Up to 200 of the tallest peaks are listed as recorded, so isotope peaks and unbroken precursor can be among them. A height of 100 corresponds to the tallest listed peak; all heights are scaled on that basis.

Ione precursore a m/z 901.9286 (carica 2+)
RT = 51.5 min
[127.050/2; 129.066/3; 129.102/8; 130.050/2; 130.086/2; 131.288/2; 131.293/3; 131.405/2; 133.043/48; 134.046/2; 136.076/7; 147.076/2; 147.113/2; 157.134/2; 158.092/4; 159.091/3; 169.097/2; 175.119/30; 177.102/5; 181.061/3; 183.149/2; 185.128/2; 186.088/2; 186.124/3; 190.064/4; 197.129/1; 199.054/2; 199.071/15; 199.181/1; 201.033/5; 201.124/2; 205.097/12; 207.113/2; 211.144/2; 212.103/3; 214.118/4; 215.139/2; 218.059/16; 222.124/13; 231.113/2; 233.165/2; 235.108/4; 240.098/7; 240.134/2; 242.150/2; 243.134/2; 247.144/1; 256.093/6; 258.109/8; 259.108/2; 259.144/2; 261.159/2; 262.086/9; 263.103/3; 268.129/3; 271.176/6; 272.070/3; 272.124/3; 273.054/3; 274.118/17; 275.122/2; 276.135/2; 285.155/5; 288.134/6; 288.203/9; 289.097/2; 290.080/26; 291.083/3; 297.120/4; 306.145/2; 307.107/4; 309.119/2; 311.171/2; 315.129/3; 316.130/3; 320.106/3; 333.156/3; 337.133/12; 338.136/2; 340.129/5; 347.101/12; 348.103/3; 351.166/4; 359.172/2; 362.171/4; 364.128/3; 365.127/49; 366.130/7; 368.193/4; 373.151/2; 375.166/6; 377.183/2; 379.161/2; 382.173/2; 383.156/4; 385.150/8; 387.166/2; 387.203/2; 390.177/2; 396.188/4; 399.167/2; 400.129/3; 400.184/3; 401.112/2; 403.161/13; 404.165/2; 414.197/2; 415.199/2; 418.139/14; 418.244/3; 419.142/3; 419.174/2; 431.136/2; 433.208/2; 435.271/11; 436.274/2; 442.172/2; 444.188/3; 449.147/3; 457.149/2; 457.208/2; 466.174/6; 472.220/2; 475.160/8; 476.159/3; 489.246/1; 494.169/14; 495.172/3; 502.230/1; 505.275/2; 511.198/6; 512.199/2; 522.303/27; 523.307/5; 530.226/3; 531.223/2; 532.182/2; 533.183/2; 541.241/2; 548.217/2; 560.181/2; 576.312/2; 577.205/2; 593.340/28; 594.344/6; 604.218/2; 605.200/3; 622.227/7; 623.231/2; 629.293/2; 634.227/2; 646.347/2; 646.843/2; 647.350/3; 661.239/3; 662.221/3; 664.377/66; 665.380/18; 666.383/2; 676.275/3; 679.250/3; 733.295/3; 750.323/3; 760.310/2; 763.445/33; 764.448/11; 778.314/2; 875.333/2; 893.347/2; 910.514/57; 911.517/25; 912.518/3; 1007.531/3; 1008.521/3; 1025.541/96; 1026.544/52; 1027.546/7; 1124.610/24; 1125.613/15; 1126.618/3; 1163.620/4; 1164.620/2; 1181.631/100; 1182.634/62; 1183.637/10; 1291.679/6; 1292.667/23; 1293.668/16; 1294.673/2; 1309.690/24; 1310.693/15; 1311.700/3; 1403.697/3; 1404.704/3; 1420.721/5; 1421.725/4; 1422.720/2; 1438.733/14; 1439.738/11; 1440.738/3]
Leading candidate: FGC(+57.02)EQGVDFVAASFIR 99%
Mods: carbamidomethylation on C3; Mass error: -1.7 ppm; Intensity explained: 81%; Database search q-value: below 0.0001
Interpreted peaks: imm(C(cam)) 133.04; imm(C(cam)) M+1 134.05; y(1)-NH3 158.09; y(1) 175.12; a(2) 177.10; int QG 186.09; int GC(+57.02)-CO 190.06; b(2) 205.10; int SF-CO 207.11; int GC(+57.02) 218.06; int FI-CO 233.17; int SF 235.11; int EQ-H2O 240.10; int VAA 242.15; int FV 247.14; int EQ 258.11; int FI 261.16; int C(+57.02)E-CO 262.09; int DF 263.10; y(2)-NH3 271.18; int C(+57.02)E-H2O 272.07; int GVD 272.12; int QGV 285.16; int ASF-H2O 288.13; y(2) 288.20; int C(+57.02)E 290.08; int C(+57.02)E M+1 291.08; int EQG-H2O 297.12; int ASF 306.15; int EQG 315.13; a(3) 337.13; a(3) M+1 338.14; int GC(+57.02)E 347.10; int GC(+57.02)E M+1 348.10; int VDF 362.17; b(3) 365.13; b(3) M+1 366.13; int AASF 377.18; int C(+57.02)EQ-H2O 400.13; int QGVD 400.18; int EQGV 414.20; int C(+57.02)EQ 418.14; y(3)-NH3 418.24; int C(+57.02)EQ M+1 419.14; int DFVA 433.21; y(3) 435.27; y(3) M+1 436.27; a(4) 466.17; int GC(+57.02)EQ 475.16; int GC(+57.02)EQ M+1 476.16; b(4) 494.17; b(4) M+1 495.17; y(4)-NH3 505.28; y(4) 522.30; y(4) M+1 523.31; y(5)-NH3 576.31; y(5) 593.34; y(5) M+1 594.34; b(5)-H2O 604.22; b(5)-NH3 605.20; b(5) 622.23; b(5) M+1 623.23; y(12)-H2O²⁺ 646.35; y(12)-H2O²⁺ M+1 646.84; y(6)-NH3 647.35; b(6)-H2O 661.24; b(6)-NH3 662.22; y(6) 664.38; y(6) M+1 665.38; y(6) M+2 666.38; b(6) 679.25; a(7) 750.32; b(7)-H2O 760.31; y(7) 763.45; y(7) M+1 764.45; b(7) 778.31; b(8)-H2O 875.33; b(8) 893.35; y(8) 910.51; y(8) M+1 911.52; y(8) M+2 912.52; y(9)-H2O 1007.53; y(9)-NH3 1008.52; y(9) 1025.54; y(9) M+1 1026.54; y(9) M+2 1027.55; y(10) 1124.61; y(10) M+1 1125.61; y(10) M+2 1126.62; y(11)-H2O 1163.62; y(11)-H2O M+1 1164.62; y(11) 1181.63; y(11) M+1 1182.63; y(11) M+2 1183.64; y(12)-H2O 1291.68; y(12)-NH3 1292.67; y(12)-NH3 M+1 1293.67; y(12)-NH3 M+2 1294.67; y(12) 1309.69; y(12) M+1 1310.69; y(12) M+2 1311.70; y(13)-H2O 1420.72; y(13)-H2O M+1 1421.73; y(13)-H2O M+2 1422.72; y(13) 1438.73; y(13) M+1 1439.74; y(13) M+2 1440.74

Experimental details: The sample derives from Aliivibrio salmonicida LFI1238. Sample details: strain: LFI1238; medium: minimal medium with 1% beta-chitin as sole carbon source; time: mid-exponential phase. Enzymatic digestion was performed using trypsin. Which instrument and fragmentation? Q Exactive and HCD.